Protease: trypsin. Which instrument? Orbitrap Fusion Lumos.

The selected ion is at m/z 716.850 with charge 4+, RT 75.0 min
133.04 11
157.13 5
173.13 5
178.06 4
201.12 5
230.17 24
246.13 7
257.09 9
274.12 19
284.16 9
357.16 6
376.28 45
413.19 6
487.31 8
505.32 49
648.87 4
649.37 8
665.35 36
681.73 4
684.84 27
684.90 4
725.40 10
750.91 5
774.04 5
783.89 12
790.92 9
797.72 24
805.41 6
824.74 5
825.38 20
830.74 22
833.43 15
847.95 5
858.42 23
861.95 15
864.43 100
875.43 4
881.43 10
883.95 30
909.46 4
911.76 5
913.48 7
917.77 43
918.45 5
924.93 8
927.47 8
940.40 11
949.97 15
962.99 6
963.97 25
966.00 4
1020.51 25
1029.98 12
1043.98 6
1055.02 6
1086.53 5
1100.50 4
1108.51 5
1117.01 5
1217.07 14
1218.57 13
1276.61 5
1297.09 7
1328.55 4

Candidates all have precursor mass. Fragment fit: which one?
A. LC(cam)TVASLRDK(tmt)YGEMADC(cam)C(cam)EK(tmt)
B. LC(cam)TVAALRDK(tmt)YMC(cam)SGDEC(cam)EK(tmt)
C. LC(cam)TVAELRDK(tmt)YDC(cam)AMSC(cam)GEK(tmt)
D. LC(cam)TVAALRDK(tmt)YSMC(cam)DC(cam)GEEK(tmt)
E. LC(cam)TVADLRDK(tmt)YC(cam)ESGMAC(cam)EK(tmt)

Option A, LC(cam)TVASLRDK(tmt)YGEMADC(cam)C(cam)EK(tmt). The number of matched b and y ions is 18 for A, 11 for B, 10 for C, 9 for D and 11 for E.

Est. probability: 99%
Marked peaks: imm. C(cam) = 133.04; internal TV-CO = 173.13; internal TV = 201.12; tag ion = 230.17; a2 = 246.13; b2 = 274.12; b3-H2O = 357.16; y1 = 376.28; y4²⁺ = 413.19; y2-H2O = 487.31; y2 = 505.32; y3 = 665.35; y15³⁺ = 774.04; y16³⁺ = 797.72; y4 = 825.38; y17³⁺ = 830.74; b13²⁺ = 861.95; y18³⁺ = 864.43; y19³⁺ = 917.77; y11²⁺ = 924.93; b14²⁺ = 927.47; y5 = 940.40; b15²⁺ = 962.99; b16²⁺ = 1020.51; y9 = 1328.55